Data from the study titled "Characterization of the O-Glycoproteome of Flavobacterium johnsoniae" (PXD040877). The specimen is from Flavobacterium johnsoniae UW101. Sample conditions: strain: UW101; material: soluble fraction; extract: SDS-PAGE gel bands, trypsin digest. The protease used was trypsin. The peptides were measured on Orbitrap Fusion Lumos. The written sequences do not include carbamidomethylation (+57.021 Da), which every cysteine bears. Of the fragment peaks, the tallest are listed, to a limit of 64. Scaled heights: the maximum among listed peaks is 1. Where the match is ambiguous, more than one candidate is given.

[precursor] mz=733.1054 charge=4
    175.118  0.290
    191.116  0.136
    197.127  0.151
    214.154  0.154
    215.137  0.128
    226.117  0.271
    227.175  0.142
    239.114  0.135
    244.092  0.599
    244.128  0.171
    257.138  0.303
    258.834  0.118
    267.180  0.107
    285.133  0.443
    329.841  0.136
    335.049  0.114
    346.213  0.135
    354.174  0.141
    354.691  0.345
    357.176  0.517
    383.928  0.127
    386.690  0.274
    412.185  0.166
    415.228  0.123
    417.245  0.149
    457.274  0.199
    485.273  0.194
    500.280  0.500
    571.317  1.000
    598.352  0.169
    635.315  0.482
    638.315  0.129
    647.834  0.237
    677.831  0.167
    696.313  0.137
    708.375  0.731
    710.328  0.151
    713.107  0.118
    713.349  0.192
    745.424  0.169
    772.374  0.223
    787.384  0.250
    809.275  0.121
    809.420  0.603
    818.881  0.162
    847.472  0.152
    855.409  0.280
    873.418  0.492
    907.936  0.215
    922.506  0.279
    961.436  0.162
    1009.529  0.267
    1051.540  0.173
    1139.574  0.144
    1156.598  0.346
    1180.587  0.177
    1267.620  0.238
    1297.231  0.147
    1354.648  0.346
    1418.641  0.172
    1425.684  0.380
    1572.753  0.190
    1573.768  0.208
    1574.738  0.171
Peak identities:
y1: 175.118
y3: 417.245
y5: 635.315
y6: 772.374
y6^2+: 386.690
y7: 873.418
y12: 1418.641
y14^2+: 818.881
b2: 244.128
b4: 485.273
b5: 598.352
b6: 745.424
b8: 1009.529
b9: 1156.598
b15^2+: 907.936
y4-64: 500.280
y5-64: 571.317
y6-64: 708.375
y6-64^2+: 354.691
y7-64: 809.420
y7-18: 855.409
y8-64: 922.506
y10-64: 1180.587
y11-64: 1267.620
y12-64: 1354.648
y13-64: 1425.684
y14-64: 1572.753
b2-18: 226.117
b3-18: 354.174
b7-17^2+: 415.228
b9-17: 1139.574
a4: 457.274
internal DQL: 357.176
internal FTY: 412.185
y14-64 isotope: 1573.768
Hits:
1) KDQLLFTYFHFASSEELTHAM(ox)LER - firm
Mods: oxidation on M21
Elemental formula: C133H197N33O40S
Mass error: -6.5 ppm
Intensity explained: 67%
Backbone bonds with an ion: 14 of 23
From protein: Alanine dehydrogenase (Fjoh_0022, A5FP13)
Species: Flavobacterium johnsoniae